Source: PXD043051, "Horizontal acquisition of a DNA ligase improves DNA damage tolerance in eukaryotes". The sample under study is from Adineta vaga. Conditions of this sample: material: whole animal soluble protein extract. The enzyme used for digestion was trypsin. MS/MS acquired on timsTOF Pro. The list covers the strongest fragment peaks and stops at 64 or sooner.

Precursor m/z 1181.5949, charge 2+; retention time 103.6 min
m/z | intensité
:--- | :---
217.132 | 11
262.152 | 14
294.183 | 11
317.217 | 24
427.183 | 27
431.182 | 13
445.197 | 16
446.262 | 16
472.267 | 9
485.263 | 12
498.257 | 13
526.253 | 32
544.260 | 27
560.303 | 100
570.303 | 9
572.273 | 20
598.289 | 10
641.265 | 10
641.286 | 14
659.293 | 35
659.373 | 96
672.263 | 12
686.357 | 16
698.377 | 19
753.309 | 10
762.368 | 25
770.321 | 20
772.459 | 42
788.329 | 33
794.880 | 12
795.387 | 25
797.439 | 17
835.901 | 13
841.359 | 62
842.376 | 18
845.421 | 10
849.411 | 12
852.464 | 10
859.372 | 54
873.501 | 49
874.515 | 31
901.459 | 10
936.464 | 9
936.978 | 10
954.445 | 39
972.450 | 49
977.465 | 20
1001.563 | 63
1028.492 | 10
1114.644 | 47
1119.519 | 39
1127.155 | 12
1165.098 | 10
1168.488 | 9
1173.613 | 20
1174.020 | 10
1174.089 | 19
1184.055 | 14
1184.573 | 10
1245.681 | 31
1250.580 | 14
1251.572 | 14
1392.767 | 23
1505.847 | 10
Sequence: no reliable match